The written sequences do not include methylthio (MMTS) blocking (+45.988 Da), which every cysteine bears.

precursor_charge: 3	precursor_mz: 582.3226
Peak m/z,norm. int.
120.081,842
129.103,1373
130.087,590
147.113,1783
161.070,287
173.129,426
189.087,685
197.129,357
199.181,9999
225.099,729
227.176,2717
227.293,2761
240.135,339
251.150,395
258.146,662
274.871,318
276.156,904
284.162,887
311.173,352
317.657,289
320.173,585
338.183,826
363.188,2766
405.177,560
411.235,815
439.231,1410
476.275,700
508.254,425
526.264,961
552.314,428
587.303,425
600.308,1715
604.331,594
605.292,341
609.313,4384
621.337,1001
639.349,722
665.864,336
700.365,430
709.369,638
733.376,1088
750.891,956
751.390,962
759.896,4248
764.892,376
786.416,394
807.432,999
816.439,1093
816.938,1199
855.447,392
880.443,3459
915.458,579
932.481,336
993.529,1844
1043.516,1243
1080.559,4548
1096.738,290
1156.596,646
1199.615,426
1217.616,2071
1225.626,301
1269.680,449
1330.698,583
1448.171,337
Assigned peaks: 120.081 = imm F, 129.103 = y1-H2O, 130.087 = y1-NH3, 147.113 = y1, 189.087 = int TS, 199.181 = a2, 225.099 = int HS, 227.176 = b2, 251.150 = int IH, 258.146 = y2-H2O, 276.156 = y2, 320.173 = int SIH-H2O, 338.183 = int SIH, 363.188 = y3, 405.177 = int FEQ, 439.231 = int TSIH, 476.275 = y4, 587.303 = y5-NH3, 600.308 = y10-H2O^2, 604.331 = y5, 609.313 = y10^2, 700.365 = y12-H2O^2, 709.369 = y12^2, 733.376 = y6, 750.891 = y13-H2O^2, 751.390 = y13-H2O^2 13C, 759.896 = y13^2, 807.432 = y14-H2O^2, 816.439 = y14^2, 816.938 = y14^2 13C, 880.443 = y7, 993.529 = y8, 1080.559 = y9, 1199.615 = y10-H2O, 1217.616 = y10, 1269.680 = b11, 1330.698 = y11
Rank 1: LLTSIHSIFEQISEK
Probability: 99%
Mods: none; Molecular formula: C79H129N19O25; Bond coverage: 14 of 14; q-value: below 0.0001

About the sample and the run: This one is from Arabidopsis thaliana. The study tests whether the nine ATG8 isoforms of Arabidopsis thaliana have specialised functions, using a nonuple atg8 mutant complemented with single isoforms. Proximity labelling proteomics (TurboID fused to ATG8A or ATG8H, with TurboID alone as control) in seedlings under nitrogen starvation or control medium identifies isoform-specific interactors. Conditions of this sample: strain: Col-0; material: seedlings, 7-day-old; extract: streptavidin pull-down of biotinylated proteins, on-bead trypsin digest. The digest was prepared with trypsin. Spectra from Orbitrap Exploris 480, fragmentation method HCD.